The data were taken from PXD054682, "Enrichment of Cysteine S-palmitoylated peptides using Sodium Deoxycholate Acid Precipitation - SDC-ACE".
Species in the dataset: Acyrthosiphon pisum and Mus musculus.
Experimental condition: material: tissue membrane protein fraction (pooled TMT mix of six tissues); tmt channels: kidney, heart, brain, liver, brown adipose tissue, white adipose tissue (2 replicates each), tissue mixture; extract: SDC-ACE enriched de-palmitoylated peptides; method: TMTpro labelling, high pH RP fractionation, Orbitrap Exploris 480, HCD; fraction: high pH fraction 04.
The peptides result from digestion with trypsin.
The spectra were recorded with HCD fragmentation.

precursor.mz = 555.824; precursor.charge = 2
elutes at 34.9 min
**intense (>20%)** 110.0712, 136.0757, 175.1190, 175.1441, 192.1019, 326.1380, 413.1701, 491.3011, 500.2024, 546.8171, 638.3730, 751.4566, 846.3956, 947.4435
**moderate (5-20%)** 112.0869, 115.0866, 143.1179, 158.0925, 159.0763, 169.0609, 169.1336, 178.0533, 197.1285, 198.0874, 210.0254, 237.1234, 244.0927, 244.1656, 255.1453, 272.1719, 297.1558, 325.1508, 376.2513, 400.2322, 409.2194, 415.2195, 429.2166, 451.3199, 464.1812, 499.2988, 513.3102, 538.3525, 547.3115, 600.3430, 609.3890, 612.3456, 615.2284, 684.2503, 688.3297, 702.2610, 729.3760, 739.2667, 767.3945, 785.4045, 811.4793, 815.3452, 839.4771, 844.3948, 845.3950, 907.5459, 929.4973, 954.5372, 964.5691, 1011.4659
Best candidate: EGGVLRVQPR [0.99]
Chemical formula: C47H83N17O14
Monoisotopic mass: 1109.6305 Da
Matched intensity: 29%
Cleavages seen: 6 of 9
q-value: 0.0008
From protein: Inositol-3-phosphate synthase 1 (Isyna1, Q9JHU9)
Residues: 35-44
Species: Mus musculus
Neutral mass: 1109.633 Da
Ions assigned: 112.0869 = immonium R-NH3; 158.0925 = y1-NH3; 159.0763 = a2; 169.0609 = b2-H2O; 175.1190 = y1; 244.0927 = b3; 255.1453 = y2-NH3; 272.1719 = y2; 325.1508 = b4-H2O; 400.2322 = y3; 491.3011 = y9 2+; 499.2988 = y4; 546.8171 = precursor-H2O 2+; 547.3115 = precursor-NH3 2+; 612.3456 = b6; 638.3730 = y5-NH3; 751.4566 = y6-NH3; 811.4793 = a8; 839.4771 = b8; 907.5459 = y8-NH3; 964.5691 = y9-NH3